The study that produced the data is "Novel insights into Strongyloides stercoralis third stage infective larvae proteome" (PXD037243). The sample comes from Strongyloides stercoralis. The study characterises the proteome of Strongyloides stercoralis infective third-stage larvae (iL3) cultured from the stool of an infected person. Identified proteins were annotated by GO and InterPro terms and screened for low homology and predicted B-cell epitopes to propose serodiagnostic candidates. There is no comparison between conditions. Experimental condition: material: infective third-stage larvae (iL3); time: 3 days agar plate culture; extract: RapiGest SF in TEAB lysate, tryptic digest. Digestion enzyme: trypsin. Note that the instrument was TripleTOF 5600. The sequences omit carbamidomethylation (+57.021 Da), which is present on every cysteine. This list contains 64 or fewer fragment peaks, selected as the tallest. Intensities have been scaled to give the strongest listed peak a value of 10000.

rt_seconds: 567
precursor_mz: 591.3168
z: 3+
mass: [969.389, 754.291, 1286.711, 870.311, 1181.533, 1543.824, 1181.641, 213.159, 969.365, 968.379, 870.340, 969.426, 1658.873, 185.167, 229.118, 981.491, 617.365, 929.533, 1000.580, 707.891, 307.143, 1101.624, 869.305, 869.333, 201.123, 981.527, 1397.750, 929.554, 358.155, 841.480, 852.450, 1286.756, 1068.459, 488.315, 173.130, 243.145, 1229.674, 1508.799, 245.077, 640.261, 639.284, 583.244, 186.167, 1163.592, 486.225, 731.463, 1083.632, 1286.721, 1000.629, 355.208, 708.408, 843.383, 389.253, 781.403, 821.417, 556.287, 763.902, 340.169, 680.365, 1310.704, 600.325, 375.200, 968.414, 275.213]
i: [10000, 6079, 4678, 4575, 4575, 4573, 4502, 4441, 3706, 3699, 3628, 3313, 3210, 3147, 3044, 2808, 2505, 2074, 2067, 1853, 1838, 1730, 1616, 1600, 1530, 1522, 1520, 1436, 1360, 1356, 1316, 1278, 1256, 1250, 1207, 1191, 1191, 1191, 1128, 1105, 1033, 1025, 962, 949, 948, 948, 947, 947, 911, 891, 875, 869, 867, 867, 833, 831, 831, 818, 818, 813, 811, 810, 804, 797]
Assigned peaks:
201.123	a2
229.118	b2
275.213	y2
358.155	b3
389.253	y3
486.225	b4
488.315	y4
583.244	b6-17
600.325	y5-17
617.365	y5
707.891	y14^2
763.902	y15-17^2
821.417	y16-17^2
841.480	y7-17
843.383	b9
929.533	y8
1000.580	y9
1083.632	y10-18
1101.624	y10
1229.674	y12
1286.711	y13
1397.750	y14-17
1543.824	y15
Candidate sequences:
* LDEQGGATAAQIEVNKK (confidence 99%)
PTMs: none | Chemical formula: C74H126N22O28 | Mass error: +9.8 ppm | Matched intensity: 30% | Cleavages seen: 11 of 16 | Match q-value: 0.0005 | Precursor neutral mass: 1770.929 Da | Order taken from the database: L1-D2, G6-A7, A10-I12